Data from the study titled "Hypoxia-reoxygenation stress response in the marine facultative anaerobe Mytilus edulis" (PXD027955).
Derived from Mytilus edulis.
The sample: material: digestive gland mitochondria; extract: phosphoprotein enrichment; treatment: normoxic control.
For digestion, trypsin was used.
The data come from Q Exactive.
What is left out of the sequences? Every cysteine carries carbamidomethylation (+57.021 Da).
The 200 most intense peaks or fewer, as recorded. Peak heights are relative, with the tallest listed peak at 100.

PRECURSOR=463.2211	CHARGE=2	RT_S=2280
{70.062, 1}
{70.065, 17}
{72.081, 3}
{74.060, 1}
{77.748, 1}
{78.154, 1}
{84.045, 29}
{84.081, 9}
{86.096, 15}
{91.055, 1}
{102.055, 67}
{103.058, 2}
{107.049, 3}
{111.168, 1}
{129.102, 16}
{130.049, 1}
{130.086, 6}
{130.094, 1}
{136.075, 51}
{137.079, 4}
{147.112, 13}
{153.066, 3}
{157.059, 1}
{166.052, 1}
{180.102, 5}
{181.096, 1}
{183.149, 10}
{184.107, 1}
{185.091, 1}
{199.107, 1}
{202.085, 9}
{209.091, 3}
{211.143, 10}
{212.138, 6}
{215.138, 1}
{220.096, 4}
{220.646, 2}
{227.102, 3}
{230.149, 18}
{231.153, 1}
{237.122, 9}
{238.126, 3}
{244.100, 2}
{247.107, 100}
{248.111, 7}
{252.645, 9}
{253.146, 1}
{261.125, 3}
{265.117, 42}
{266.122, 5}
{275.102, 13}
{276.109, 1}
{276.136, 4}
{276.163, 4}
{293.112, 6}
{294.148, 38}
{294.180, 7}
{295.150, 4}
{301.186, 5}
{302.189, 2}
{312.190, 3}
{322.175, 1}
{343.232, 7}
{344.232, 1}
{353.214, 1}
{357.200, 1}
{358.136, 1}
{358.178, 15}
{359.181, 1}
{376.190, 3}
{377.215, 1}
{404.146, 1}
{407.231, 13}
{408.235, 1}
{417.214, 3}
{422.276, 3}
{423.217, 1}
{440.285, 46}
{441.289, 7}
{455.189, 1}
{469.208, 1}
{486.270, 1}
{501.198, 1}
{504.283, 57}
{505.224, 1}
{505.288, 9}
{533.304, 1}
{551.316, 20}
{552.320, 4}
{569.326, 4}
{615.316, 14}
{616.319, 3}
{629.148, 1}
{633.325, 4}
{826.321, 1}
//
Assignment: EYEPLM(ox)K
Match probability: 0.99
PTMs: oxidation on M6
Elemental formula: C41H64N8O14S
Calculated mass: 924.4263 Da
Precursor mass error: +1.5 ppm
Matched intensity: 72%
Bonds covered: 5 of 6
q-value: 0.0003
Protein match: HSP90B (MEDL_30224, A0A8S3SEB5)
Protein's organism: Mytilus edulis
Observed mass: 924.428 Da
Stretches of unproven order: E1-Y2
Explained peaks:
m/z 70.065: immonium P
m/z 84.045: immonium E-H2O
m/z 84.081: immonium K-NH3
m/z 86.096: immonium L/I
m/z 102.055: a1
m/z 103.058: a1 isotope
m/z 129.102: y1-H2O
m/z 130.086: y1-NH3
m/z 136.075: immonium Y
m/z 137.079: immonium Y isotope
m/z 147.112: y1
m/z 183.149: PL-CO internal
m/z 199.107: EP-CO internal
m/z 209.091: EP-H2O internal
m/z 211.143: PL internal
m/z 220.646: y4-CH4SO^2
m/z 227.102: EP internal
m/z 230.149: y2-CH4SO
m/z 231.153: y2-CH4SO isotope
m/z 252.645: y4^2
m/z 253.146: y4^2 isotope
m/z 261.125: LM(ox) internal
m/z 265.117: a2
m/z 266.122: a2 isotope
m/z 275.102: b2-H2O
m/z 276.136: y2-H2O
m/z 293.112: b2
m/z 294.148: y2
m/z 295.150: y2 isotope
m/z 343.232: y3-CH4SO
m/z 358.178: PLM(ox) internal
m/z 359.181: PLM(ox) internal isotope
m/z 404.146: b3-H2O
m/z 407.231: y3
m/z 408.235: y3 isotope
m/z 440.285: y4-CH4SO
m/z 441.289: y4-CH4SO isotope
m/z 486.270: y4-H2O
m/z 501.198: b4-H2O
m/z 504.283: y4
m/z 505.288: y4 isotope
m/z 569.326: y5-CH4SO
m/z 615.316: y5-H2O
m/z 616.319: y5-H2O isotope
m/z 633.325: y5